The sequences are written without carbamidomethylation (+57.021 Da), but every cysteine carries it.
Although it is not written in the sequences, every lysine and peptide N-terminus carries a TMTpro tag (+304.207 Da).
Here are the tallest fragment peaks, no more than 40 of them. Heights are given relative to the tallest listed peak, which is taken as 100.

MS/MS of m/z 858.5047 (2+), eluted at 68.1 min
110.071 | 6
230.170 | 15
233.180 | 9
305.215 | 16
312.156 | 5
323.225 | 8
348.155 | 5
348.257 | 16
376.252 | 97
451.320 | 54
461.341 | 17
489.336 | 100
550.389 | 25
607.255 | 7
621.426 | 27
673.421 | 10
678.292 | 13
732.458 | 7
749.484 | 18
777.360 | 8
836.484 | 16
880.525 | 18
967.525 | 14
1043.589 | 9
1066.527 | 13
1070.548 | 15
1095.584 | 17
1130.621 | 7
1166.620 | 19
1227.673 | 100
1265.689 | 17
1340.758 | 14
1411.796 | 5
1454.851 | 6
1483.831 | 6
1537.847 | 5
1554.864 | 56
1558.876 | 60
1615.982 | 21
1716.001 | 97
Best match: AIPSYMQAVK, probability 0.99
Chemical formula: C66[13C]14H132N14[15N]4O20S | Calculated monoisotopic mass: 1714.9937 Da | Share of listed intensity explained: 76% | Cleavages seen: 9 of 9 | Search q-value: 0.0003 | Order not fixed by the main ion series: none
Peak labels:
489.336: b2
1227.673: y8
376.252: b1
1716.001: precursor
451.320: y1
621.426: y3
550.389: y2
1166.620: b8
749.484: y4
880.525: y5
461.341: a2
1265.689: b9
1095.584: b7
836.484: b5
348.257: a1
305.215: tag ion
967.525: b6
1340.758: y9
678.292: int(PSYMQA)
673.421: b4
1043.589: y6
1130.621: y7
607.255: int(PSYMQ)
732.458: y4-17
348.155: int(PSY)

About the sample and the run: Sample from Rattus norvegicus. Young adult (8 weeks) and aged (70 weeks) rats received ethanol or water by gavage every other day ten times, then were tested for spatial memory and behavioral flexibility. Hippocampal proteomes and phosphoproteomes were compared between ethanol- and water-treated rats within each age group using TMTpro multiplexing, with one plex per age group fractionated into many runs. The sample: material: hippocampus; time: aged (70 weeks old at start); tmt mix: ethanol gavage and water gavage rats; fraction: 15. The protein sample was treated with trypsin for digestion. Run on Q Exactive HF.